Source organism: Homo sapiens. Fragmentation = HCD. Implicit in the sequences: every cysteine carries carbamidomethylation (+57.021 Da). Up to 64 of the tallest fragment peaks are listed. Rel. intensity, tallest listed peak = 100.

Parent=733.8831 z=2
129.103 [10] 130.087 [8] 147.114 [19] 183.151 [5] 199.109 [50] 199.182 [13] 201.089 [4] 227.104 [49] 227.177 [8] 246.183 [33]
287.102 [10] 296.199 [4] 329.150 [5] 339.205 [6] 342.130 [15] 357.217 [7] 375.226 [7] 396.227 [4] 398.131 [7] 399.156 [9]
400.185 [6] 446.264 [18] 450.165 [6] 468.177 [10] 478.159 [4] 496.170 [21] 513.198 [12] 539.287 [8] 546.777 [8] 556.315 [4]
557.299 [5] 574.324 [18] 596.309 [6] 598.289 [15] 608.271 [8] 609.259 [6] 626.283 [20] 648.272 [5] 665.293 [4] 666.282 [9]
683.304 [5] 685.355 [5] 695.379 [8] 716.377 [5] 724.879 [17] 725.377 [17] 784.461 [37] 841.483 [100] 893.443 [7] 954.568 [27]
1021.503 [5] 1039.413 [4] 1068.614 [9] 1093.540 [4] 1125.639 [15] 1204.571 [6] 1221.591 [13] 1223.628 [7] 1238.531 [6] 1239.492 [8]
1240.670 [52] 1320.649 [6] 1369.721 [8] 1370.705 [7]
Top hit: PEN[Deamidated]GNLGPIQAEVK (0.99)
Modifications: deamidation on N3
Molecular formula: C63H103N17O23
Precursor error: +7.1 ppm
Explained intensity: 84%
Neutral mass: 1465.752 Da
Residues whose order the peaks leave open: P8-I9
Assignments: 129.103 -> y1-H2O, 130.087 -> y1-NH3, 147.114 -> y1, 199.109 -> a2, 201.089 -> internal AE, 227.104 -> b2, 246.183 -> y2, 287.102 -> internal N[Deamidated]GN, 329.150 -> internal QAE, 339.205 -> internal PIQ, 342.130 -> b3, 357.217 -> y3-H2O, 375.226 -> y3, 396.227 -> internal GPIQ, 399.156 -> b4, 400.185 -> internal N[Deamidated]GNL, 446.264 -> y4, 496.170 -> b5-NH3, 513.198 -> b5, 539.287 -> internal PIQAE, 556.315 -> y5-H2O, 557.299 -> y5-NH3, 574.324 -> y5, 598.289 -> a6, 608.271 -> b6-H2O, 609.259 -> b6-NH3, 626.283 -> b6, 665.293 -> b7-H2O, 666.282 -> b7-NH3, 683.304 -> b7, 685.355 -> y13^2, 724.879 -> prec-H2O^2, 725.377 -> prec-NH3^2, 784.461 -> y7, 841.483 -> y8, 893.443 -> b9, 954.568 -> y9, 1021.503 -> b10, 1068.614 -> y10, 1125.639 -> y11, 1221.591 -> b12, 1223.628 -> y12-NH3, 1240.670 -> y12, 1320.649 -> b13